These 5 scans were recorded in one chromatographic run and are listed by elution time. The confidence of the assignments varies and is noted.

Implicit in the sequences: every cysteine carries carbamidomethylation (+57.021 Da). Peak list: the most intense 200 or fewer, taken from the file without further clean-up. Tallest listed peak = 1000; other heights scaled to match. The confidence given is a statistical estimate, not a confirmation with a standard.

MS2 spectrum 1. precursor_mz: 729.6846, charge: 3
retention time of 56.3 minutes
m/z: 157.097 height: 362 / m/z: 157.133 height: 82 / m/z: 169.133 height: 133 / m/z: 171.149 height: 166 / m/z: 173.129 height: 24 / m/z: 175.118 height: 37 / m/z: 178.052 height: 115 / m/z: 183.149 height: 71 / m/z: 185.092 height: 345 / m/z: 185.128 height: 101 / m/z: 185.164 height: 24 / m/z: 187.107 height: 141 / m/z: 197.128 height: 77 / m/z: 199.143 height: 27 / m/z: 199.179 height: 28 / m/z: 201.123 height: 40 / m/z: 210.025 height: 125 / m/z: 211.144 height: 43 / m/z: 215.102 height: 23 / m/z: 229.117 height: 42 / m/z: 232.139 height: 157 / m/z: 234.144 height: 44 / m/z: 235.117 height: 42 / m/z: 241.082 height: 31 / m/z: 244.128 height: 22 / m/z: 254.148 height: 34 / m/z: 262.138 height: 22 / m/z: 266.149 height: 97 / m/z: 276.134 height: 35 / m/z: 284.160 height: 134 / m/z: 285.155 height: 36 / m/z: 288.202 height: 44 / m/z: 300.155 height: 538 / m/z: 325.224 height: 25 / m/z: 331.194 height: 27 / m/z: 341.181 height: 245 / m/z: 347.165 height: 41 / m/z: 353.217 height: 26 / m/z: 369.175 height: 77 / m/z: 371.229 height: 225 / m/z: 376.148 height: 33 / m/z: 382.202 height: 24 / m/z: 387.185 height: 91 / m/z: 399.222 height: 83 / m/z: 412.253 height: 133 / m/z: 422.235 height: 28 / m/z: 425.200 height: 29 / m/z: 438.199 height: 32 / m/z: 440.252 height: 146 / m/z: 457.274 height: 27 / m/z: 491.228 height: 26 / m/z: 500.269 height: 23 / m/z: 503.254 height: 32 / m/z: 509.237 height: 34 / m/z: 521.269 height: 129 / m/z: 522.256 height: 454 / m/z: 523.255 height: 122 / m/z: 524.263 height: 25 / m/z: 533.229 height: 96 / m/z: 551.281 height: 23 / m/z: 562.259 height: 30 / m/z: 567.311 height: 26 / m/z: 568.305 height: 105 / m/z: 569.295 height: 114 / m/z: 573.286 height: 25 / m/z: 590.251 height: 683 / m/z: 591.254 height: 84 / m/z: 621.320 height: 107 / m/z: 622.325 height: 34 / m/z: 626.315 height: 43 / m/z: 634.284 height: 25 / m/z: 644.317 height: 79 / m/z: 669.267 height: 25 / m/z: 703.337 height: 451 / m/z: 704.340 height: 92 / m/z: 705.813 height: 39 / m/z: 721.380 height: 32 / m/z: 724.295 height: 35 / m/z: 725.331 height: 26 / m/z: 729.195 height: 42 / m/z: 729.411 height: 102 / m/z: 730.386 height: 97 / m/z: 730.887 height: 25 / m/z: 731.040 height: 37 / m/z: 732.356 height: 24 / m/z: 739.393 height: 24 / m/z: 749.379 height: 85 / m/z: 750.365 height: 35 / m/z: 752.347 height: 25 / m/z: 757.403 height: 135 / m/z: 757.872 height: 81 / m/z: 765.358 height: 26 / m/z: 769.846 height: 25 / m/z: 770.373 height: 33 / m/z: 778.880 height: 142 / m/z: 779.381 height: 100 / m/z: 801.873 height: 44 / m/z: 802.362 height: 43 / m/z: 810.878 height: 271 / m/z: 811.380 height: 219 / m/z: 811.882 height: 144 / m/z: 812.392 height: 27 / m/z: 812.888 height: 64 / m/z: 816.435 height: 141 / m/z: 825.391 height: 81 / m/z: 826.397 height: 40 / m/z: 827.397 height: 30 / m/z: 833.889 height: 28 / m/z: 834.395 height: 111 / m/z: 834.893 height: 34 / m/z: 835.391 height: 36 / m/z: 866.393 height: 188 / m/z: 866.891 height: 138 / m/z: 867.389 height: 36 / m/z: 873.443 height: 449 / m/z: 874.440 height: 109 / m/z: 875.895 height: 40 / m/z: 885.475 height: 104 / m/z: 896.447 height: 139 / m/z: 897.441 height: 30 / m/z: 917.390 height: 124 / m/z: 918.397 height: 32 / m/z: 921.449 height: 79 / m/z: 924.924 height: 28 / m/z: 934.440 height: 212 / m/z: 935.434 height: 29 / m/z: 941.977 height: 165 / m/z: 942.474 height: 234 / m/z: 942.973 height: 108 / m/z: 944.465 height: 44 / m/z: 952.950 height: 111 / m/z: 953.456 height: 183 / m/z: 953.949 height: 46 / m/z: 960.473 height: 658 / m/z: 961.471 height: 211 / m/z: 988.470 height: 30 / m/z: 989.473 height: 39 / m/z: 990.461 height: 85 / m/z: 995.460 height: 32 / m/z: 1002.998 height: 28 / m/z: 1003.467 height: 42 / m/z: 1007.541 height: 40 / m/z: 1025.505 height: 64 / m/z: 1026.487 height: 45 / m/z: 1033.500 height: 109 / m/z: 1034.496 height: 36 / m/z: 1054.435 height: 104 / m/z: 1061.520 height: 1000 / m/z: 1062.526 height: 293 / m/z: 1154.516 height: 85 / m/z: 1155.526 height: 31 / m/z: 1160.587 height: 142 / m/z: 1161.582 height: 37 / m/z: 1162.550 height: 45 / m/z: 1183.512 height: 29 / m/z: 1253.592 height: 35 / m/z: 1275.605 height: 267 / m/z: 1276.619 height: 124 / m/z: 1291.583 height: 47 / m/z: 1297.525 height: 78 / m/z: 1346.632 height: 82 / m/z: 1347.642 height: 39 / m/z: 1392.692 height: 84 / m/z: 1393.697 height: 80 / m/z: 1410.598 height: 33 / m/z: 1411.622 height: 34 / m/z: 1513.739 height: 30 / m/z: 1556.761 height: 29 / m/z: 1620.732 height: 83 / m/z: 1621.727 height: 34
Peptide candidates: no reliable match

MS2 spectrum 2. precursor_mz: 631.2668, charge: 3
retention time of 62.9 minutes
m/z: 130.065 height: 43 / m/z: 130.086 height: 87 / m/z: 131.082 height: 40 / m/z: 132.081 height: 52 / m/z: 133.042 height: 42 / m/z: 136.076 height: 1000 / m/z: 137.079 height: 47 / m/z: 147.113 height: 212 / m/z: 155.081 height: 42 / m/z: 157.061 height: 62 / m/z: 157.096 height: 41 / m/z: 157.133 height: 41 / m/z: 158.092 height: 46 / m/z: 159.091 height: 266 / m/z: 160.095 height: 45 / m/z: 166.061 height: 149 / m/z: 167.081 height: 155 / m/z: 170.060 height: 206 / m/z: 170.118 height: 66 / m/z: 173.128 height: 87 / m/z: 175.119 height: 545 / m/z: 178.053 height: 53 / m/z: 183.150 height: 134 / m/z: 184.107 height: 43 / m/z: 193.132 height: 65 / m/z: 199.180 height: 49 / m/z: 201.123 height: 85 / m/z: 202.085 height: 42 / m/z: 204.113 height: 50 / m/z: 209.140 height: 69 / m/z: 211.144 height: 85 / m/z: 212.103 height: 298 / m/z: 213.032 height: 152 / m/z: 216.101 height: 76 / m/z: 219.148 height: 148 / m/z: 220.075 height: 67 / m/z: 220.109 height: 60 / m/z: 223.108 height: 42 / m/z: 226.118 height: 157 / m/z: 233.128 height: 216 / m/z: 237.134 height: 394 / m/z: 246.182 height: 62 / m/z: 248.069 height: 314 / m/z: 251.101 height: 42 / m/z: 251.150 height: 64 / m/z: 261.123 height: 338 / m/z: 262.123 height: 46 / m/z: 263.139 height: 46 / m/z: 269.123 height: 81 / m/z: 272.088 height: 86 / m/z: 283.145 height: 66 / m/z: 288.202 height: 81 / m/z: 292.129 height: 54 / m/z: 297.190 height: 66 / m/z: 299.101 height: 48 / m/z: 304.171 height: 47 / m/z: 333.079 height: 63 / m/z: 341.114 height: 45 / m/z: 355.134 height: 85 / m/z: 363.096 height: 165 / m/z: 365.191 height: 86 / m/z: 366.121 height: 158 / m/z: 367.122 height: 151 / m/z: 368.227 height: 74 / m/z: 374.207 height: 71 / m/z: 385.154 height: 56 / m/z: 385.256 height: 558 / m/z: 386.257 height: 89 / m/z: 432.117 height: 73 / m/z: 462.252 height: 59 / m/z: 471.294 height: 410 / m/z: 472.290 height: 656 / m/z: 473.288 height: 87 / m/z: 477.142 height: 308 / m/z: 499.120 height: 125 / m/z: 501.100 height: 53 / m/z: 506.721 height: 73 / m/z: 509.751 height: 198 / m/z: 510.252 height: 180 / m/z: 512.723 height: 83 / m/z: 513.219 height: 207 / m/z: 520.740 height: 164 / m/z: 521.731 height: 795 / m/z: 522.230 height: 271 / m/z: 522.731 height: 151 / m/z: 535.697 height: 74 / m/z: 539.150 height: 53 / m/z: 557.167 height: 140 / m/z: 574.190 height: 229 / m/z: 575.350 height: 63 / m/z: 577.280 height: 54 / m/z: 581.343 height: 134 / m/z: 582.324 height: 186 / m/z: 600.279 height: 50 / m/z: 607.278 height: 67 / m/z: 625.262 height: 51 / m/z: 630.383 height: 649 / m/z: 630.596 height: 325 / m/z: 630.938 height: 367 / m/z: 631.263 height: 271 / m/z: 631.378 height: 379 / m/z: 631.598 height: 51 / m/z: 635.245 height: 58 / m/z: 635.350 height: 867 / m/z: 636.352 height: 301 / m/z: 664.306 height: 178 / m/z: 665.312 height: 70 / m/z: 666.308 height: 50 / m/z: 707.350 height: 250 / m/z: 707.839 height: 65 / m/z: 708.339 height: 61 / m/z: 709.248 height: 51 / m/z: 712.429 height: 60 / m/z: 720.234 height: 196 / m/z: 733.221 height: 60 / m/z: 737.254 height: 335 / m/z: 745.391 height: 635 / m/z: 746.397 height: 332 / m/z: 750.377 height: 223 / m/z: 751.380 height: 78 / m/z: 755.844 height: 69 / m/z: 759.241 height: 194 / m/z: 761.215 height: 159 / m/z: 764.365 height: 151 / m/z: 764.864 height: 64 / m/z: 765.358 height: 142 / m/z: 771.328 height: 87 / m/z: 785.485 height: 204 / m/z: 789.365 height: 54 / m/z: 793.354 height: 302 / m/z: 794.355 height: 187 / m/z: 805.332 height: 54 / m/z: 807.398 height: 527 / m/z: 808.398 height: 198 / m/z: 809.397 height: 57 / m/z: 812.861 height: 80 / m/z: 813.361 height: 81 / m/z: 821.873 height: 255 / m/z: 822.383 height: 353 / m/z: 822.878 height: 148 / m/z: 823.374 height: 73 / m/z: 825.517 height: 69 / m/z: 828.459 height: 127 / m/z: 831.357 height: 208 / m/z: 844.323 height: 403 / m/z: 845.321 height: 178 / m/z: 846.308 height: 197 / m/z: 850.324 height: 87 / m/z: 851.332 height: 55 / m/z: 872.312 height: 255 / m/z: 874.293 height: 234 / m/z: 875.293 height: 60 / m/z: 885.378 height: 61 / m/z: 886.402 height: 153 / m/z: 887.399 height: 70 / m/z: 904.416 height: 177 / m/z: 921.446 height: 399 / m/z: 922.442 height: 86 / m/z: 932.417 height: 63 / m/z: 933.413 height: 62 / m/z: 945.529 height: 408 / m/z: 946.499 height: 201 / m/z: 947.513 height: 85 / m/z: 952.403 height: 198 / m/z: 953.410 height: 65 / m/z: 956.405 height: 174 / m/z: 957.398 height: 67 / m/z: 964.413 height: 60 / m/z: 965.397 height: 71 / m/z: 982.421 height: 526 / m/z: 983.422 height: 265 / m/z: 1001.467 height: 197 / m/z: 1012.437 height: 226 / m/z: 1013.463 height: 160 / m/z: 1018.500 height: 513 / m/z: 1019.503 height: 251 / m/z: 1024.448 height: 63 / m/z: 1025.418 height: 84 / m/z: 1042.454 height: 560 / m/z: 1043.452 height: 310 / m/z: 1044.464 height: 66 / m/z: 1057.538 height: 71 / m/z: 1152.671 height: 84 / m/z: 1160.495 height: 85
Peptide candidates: none found

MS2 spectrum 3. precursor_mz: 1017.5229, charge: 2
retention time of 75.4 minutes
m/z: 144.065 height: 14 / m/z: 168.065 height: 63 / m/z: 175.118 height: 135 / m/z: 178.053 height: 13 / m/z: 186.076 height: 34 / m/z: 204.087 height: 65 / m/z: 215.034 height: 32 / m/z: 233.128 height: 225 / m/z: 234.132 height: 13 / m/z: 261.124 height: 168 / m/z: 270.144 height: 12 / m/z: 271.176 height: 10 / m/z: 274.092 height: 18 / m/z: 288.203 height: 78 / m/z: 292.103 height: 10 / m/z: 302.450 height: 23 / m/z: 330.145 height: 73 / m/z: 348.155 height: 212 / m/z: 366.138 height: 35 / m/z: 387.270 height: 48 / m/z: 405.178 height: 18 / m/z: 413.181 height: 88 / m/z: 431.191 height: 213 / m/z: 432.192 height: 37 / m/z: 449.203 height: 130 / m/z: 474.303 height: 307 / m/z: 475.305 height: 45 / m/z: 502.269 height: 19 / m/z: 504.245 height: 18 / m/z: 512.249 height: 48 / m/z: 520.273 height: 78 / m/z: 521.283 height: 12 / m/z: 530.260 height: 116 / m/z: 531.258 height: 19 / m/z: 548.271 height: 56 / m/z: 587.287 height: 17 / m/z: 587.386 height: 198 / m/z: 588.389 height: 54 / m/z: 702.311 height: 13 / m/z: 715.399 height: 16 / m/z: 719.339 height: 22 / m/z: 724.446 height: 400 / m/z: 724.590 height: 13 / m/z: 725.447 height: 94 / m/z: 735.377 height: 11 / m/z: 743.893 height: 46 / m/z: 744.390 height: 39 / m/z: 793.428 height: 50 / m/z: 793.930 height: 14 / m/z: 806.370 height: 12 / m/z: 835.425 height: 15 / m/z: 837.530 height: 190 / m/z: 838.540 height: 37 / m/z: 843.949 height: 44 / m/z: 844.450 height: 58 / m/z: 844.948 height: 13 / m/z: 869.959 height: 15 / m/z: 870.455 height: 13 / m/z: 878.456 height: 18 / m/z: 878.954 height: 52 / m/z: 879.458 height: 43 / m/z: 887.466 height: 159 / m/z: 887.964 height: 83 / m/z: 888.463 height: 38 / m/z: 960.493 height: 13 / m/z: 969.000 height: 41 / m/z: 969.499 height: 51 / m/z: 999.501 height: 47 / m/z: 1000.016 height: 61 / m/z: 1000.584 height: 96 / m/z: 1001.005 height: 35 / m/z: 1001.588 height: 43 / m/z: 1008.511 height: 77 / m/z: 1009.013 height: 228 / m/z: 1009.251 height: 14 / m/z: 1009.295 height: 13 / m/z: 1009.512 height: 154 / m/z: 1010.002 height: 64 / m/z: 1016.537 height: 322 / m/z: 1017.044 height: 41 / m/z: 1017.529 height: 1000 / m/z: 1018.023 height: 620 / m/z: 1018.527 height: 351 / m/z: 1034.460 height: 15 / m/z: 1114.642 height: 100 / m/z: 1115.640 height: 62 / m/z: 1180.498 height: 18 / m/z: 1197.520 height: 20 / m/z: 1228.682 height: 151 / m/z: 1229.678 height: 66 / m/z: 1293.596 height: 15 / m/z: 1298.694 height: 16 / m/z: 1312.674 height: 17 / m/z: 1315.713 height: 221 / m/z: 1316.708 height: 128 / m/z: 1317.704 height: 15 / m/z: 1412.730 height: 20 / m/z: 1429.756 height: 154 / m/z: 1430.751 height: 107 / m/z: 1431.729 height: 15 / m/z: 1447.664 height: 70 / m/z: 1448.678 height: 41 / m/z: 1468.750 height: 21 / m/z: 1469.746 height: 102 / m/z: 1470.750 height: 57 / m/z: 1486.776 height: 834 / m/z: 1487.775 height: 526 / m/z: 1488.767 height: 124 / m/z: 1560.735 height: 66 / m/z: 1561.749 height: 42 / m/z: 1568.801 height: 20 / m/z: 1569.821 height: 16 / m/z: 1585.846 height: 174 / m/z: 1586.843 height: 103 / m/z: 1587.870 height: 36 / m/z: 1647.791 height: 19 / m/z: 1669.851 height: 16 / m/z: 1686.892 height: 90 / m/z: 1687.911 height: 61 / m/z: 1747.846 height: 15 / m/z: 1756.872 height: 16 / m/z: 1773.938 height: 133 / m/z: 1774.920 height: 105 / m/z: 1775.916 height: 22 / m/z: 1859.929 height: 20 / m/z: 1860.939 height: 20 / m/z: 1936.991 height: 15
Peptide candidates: {"PYSTVGNSNNYLHLSVLR": 0.99}
Formula: C90H140N26O28
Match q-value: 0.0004
Species: Homo sapiens
Stretches of unproven order: none
Annotated peaks: 175.12 [y1], 233.13 [a2], 234.13 [a2 M+1], 261.12 [b2], 271.18 [y2-NH3], 288.20 [y2], 330.15 [b3-H2O], 348.16 [b3], 387.27 [y3], 431.19 [b4-H2O], 432.19 [b4-H2O M+1], 449.20 [b4], 474.30 [y4], 475.31 [y4 M+1], 520.27 [a5], 530.26 [b5-H2O], 531.26 [b5-H2O M+1], 548.27 [b5], 587.29 [b6-H2O], 587.39 [y5], 588.39 [y5 M+1], 702.31 [b7-NH3], 719.34 [b7], 724.45 [y6], 725.45 [y6 M+1], 735.38 [y13-NH3^2], 743.89 [y13^2], 744.39 [y13^2 M+1], 793.43 [y14^2], 793.93 [y14^2 M+1], 806.37 [b8], 837.53 [y7], 838.54 [y7 M+1], 843.95 [y15^2], 844.45 [y15^2 M+1], 844.95 [y15^2 M+2], 878.46 [y16-H2O^2], 878.95 [y16-NH3^2], 879.46 [y16-NH3^2 M+1], 887.47 [y16^2], 887.96 [y16^2 M+1], 888.46 [y16^2 M+2], 960.49 [y17-NH3^2], 969.00 [y17^2], 969.50 [y17^2 M+1], 1000.58 [y8], 1001.59 [y8 M+1], 1008.51 [prec-H2O^2], 1009.01 [prec-NH3^2], 1009.51 [prec-NH3^2 M+1], 1017.53 [prec^2], 1018.02 [prec^2 M+1], 1018.53 [prec^2 M+2], 1034.46 [b10], 1114.64 [y9], 1115.64 [y9 M+1], 1180.50 [b11-NH3], 1197.52 [b11], 1228.68 [y10], 1229.68 [y10 M+1], 1298.69 [y11-NH3], 1315.71 [y11], 1316.71 [y11 M+1], 1317.70 [y11 M+2], 1412.73 [y12-NH3], 1429.76 [y12], 1430.75 [y12 M+1], 1447.66 [b13], 1448.68 [b13 M+1], 1469.75 [y13-NH3], 1470.75 [y13-NH3 M+1], 1486.78 [y13], 1487.78 [y13 M+1], 1488.77 [y13 M+2], 1560.74 [b14], 1561.75 [b14 M+1], 1585.85 [y14], 1586.84 [y14 M+1], 1647.79 [b15], 1669.85 [y15-NH3], 1686.89 [y15], 1773.94 [y16], 1859.93 [b17], 1860.94 [b17 M+1], 1936.99 [y17]

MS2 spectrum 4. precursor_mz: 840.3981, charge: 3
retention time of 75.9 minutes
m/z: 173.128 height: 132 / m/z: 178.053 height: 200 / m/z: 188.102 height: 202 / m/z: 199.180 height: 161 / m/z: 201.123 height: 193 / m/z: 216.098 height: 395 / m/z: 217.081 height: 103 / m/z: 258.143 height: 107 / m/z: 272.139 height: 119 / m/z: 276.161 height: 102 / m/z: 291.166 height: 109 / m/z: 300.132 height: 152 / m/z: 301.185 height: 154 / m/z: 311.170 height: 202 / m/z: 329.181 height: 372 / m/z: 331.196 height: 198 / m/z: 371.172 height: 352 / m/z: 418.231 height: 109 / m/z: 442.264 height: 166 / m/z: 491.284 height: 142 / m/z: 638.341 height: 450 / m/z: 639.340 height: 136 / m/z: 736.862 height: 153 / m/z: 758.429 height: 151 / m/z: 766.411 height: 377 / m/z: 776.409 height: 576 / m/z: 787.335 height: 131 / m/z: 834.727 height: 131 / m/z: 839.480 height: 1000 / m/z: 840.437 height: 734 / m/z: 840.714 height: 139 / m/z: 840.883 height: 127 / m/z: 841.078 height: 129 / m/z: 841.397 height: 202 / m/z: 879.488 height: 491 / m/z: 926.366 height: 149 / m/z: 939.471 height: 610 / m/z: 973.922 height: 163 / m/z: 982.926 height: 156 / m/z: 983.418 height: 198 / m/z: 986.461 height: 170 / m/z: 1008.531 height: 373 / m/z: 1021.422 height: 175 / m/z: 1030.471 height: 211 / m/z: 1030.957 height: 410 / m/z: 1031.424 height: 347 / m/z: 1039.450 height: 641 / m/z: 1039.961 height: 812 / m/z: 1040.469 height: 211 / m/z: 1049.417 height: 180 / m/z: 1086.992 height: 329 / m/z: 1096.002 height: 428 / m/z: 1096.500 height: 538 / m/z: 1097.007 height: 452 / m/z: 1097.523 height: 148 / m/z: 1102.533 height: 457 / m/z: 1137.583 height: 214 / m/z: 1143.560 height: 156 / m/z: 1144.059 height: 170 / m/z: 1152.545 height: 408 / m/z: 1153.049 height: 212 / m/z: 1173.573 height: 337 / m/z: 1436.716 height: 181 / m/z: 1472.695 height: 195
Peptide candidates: {"NTLIIYLDKVSHSEDDCLAFK with a calcium ion in place of two protons (+37.947 Da) (unlocalised)": 0.40, "something else": 0.60}
Annotated peaks: 188.10 [a2], 216.10 [b2], 301.19 [a3], 311.17 [b3-H2O], 329.18 [b3], 442.26 [b4], 787.34 [y13^2], 834.73 [prec-NH3^3], 973.92 [y16-H2O^2], 982.93 [y16^2], 1030.96 [y17-NH3^2], 1039.45 [y17^2], 1039.96 [y17^2 M+1], 1040.47 [y17^2 M+2], 1086.99 [y18-H2O^2], 1096.00 [y18^2], 1096.50 [y18^2 M+1], 1097.01 [y18^2 M+2], 1152.55 [y19^2], 1153.05 [y19^2 M+1]

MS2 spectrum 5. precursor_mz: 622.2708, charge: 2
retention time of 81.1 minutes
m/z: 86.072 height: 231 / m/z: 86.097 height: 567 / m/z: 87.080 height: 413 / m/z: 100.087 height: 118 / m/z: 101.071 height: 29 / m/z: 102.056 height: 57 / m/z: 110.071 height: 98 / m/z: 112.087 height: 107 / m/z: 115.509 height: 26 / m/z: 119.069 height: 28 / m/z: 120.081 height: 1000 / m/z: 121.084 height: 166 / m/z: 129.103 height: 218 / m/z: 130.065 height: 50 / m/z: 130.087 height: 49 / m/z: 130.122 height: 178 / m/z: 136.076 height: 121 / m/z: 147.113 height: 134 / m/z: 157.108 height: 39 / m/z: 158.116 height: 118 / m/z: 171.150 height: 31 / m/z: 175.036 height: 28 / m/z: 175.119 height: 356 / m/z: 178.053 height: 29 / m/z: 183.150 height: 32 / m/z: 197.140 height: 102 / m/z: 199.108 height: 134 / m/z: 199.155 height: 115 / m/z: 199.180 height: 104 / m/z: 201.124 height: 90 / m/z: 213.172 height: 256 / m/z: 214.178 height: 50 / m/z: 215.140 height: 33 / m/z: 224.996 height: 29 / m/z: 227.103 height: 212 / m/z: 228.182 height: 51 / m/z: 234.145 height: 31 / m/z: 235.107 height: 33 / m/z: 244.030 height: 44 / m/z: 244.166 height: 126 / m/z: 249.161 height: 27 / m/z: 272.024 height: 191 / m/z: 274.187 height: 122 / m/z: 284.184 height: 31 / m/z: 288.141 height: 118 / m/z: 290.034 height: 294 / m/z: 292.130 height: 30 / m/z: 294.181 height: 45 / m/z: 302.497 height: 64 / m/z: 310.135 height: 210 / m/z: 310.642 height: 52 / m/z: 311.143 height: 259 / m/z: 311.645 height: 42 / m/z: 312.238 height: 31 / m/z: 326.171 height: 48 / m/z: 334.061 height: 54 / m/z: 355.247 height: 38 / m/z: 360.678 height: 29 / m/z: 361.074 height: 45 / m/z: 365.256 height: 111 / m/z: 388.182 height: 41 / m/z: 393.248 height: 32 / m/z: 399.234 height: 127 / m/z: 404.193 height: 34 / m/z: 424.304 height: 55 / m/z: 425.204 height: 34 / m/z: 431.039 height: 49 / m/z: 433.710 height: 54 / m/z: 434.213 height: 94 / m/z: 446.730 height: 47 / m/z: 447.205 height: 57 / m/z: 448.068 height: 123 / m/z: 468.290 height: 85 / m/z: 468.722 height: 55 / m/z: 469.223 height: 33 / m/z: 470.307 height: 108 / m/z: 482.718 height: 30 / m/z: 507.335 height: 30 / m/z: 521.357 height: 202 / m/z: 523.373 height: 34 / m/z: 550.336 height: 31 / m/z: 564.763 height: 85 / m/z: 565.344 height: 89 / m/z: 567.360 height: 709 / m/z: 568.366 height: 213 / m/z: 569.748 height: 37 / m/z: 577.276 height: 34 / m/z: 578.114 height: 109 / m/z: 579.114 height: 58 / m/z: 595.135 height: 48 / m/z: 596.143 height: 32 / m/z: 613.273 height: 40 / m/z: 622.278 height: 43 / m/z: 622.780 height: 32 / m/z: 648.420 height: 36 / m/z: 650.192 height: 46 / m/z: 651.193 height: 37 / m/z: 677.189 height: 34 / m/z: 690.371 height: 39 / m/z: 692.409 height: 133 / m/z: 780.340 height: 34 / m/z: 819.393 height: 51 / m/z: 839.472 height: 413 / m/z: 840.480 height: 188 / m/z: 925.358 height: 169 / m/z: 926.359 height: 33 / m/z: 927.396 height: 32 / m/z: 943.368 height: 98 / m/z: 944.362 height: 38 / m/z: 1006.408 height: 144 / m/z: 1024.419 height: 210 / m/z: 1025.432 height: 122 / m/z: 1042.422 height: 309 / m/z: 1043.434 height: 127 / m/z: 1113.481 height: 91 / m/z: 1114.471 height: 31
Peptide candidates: {"DFDFVPPVVR with an iron(III) ion in place of three protons (+52.911 Da) (unlocalised)": 0.90}
Species: Homo sapiens
Annotated peaks: 112.09 [imm R-NH3], 120.08 [imm F], 121.08 [imm F M+1], 157.11 [y1-H2O], 175.12 [y1], 274.19 [y2], 284.18 [y5^2], 294.18 [int VPP], 355.25 [y3-H2O], 393.25 [int VPPV], 431.04 [b3], 470.31 [y4], 550.34 [y5-NH3], 567.36 [y5], 568.37 [y5 M+1], 578.11 [b4], 579.11 [b4 M+1]

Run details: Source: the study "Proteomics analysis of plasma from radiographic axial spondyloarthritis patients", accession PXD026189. Material from Homo sapiens was analysed. Plasma proteomics of biologic-naive axial spondyloarthritis patients before and during treatment with the TNF inhibitor adalimumab, sampled at baseline, day 3-5, week 2 and week 14. Patients were classified as responders or non-responders by ASAS20 at week 14 to find markers of treatment effect and response. The sample: material: depleted plasma; time: baseline; treatment: none (pre-treatment); clinical group: axial spondyloarthritis, responder. Proteolytic enzyme: trypsin. The instrument used was Q Exactive HF.